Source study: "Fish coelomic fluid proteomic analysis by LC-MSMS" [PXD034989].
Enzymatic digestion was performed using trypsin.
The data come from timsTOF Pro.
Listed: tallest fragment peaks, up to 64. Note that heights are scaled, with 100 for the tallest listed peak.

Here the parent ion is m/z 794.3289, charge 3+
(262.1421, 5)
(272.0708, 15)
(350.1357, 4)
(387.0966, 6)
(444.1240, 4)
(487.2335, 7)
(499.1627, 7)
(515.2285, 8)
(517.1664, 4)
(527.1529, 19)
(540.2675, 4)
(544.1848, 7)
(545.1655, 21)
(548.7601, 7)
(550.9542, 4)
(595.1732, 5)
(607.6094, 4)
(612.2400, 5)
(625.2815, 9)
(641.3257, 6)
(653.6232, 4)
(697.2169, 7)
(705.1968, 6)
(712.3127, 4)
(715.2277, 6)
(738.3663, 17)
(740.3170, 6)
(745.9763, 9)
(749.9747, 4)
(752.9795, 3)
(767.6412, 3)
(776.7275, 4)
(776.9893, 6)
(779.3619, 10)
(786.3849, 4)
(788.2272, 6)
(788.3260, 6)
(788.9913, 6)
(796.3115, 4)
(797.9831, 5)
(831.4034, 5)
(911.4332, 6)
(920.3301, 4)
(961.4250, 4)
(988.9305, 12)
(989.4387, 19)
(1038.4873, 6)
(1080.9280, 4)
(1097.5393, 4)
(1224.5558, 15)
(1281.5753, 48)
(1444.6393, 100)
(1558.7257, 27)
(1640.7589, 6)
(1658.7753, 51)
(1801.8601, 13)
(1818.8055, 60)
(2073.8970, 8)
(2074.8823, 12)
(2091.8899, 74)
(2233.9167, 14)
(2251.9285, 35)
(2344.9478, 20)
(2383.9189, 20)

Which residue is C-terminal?
K (lysine).

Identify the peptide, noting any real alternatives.
EC(cam)DGTC(cam)TIYGEGHYITFDDK (99%)

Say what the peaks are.
262.1421 -> y2, 272.0708 -> b2-H2O, 350.1357 -> int. YGE, 387.0966 -> b3-H2O, 444.1240 -> b4-H2O, 545.1655 -> b5-H2O, 625.2815 -> y5, 705.1968 -> b6-H2O, 738.3663 -> y6, 779.3619 -> y13++, 788.3260 -> parent-H2O+++, 988.9305 -> y17++, 989.4387 -> y17++ iso1, 1038.4873 -> y8, 1224.5558 -> y10, 1281.5753 -> y11, 1444.6393 -> y12, 1640.7589 -> y14-H2O, 1658.7753 -> y14, 1818.8055 -> y15, 2073.8970 -> y18-H2O, 2074.8823 -> y18-NH3, 2091.8899 -> y18, 2233.9167 -> y19-H2O, 2251.9285 -> y19

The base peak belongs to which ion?
At m/z 1444.6393: y12, corresponding to the last 12 residues (YGEGHYITFDDK), charge 1+.

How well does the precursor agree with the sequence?
Theoretical m/z 794.3281; mass error +1.0 ppm.

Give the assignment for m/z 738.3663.
The signal at m/z 738.3663 is annotated y6: the last 6 residues (ITFDDK), charge 1+.